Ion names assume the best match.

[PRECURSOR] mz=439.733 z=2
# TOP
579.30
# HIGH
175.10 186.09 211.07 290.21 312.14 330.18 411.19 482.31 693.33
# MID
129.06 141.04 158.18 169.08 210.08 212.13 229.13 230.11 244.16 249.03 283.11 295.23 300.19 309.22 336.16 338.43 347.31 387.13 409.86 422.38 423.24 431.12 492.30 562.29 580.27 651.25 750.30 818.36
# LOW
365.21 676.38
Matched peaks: 175.10 = y1 +R, 312.14 = y2 +H, 411.19 = y3 +V, 482.31 = y4 +A, 579.30 = y5 +P, 290.21 = y5^2+, 693.33 = y6 +N, 347.31 = y6^2+, 186.09 = b2 +AN, 300.19 = b3 +N, 295.23 = y2-NH3, 562.29 = y5-NH3, 169.08 = b2-NH3, 283.11 = b3-NH3, 580.27 = y5 isotope
Top hit: ANNPAVHR
Confidence in the match: 0.99
Modifications: none
Chemical formula: C36H59N15O11
Calculated monoisotopic mass: 877.4518 Da
Species: Salmonella phage
Measured neutral mass: 877.451 Da

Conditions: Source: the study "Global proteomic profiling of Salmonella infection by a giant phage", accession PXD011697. The sample material stems from Salmonella phage SPN3US. Sample conditions: material: cells; medium: M9CA medium with glucose. The enzyme used for digestion was trypsin. The peptides were measured on Orbitrap Fusion Lumos. Fragment masses are of low resolution, good to about 0.5 m/z.